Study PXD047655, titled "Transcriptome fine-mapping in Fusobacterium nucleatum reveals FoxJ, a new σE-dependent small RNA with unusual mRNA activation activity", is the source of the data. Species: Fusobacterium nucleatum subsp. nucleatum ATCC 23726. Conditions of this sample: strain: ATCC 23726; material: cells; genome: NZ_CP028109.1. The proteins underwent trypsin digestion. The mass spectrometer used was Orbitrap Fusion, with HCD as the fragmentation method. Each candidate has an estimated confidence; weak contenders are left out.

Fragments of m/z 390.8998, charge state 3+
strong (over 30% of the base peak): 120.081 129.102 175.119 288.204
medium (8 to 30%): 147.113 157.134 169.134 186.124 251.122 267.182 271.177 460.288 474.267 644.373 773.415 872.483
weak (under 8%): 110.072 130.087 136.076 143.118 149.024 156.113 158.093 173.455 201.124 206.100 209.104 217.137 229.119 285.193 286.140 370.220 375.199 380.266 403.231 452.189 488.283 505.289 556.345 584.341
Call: IGKVEGIADIR
ID confidence: 0.99
Chemical formula: C51H91N15O16
Calculated monoisotopic mass: 1169.6768 Da
Error: +0.6 ppm
Intensity explained: 54%
Bonds covered: 8 of 10
Protein: UPF0735 ACT domain-containing protein FN1487 (FN1487, Q8RDM5)
Position in protein: 138-148
Organism: Fusobacterium nucleatum
What each peak is: 288.204 -> y2; 175.119 -> y1; 186.124 -> internal GK; 644.373 -> y6; 773.415 -> y7; 474.267 -> y4; 872.483 -> y8; 271.177 -> y2-NH3; 403.231 -> y3; 201.124 -> internal VE-CO; 285.193 -> internal GKV; 158.093 -> y1-NH3; 584.341 -> b6; 229.119 -> internal VE; 143.118 -> a2; 286.140 -> internal VEG; 380.266 -> b4-H2O; 556.345 -> a6